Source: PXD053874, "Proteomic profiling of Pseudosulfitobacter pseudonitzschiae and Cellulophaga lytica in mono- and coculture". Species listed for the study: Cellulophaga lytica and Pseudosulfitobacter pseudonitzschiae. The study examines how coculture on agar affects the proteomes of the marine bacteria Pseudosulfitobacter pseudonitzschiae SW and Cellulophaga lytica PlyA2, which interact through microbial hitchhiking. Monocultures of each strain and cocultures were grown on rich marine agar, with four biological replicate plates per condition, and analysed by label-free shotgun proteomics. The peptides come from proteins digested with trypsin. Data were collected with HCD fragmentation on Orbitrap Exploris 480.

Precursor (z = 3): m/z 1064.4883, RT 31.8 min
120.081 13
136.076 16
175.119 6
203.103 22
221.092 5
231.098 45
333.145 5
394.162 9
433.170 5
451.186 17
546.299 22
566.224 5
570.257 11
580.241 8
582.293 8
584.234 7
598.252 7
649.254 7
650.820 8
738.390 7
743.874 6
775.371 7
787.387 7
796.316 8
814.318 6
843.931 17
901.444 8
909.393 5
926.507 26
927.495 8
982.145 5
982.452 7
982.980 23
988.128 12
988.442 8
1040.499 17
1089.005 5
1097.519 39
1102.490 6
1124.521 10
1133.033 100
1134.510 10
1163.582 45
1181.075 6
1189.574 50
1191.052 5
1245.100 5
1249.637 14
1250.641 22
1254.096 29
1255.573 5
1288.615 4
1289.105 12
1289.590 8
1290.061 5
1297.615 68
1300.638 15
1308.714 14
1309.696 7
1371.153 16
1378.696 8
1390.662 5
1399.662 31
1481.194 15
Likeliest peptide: TEYGFSEIANDYDLSSVHPYKNDSQGVR, 0.99
PTMs: none
Formula: C139H203N37O50
Precursor mass error: -1.5 ppm
Bond coverage: 19 of 27
Protein match: TonB-dependent receptor plug (Celly_2141, F0REY7)
Protein positions: 241-268
Precursor neutral mass: 3190.443 Da
Residues the ladder does not order: T1-E2, S16-V17, P19-K21, N22-D23, S24-V27
Annotated peaks: 175.119 y1, 546.299 y5, 775.371 y7, 1163.582 y10, 582.293 y10++, 1300.638 y11, 650.820 y11++, 743.874 y13++, 787.387 y14++, 843.931 y15++, 901.444 y16++, 982.980 y17++, 1040.499 y18++, 1097.519 y19++, 1133.033 y20++, 1189.574 y21++, 1254.096 y22++, 1297.615 y23++, 1371.153 y24++, 1399.662 y25++, 1481.194 y26++, 231.098 b2, 394.162 b3, 451.186 b4, 598.252 b5, 814.318 b7, 1089.005 y19-NH3++, 1124.521 y20-NH3++, 1181.075 y21-NH3++, 1245.100 y22-H2O++, 1288.615 y23-H2O++, 1289.105 y23-NH3++, 1390.662 y25-H2O++, 433.170 b4-H2O, 580.241 b5-H2O, 796.316 b7-H2O, 909.393 b8-H2O, 203.103 a2, 570.257 a5, 221.092 int. YG, 120.081 imm. F, 136.076 imm. Y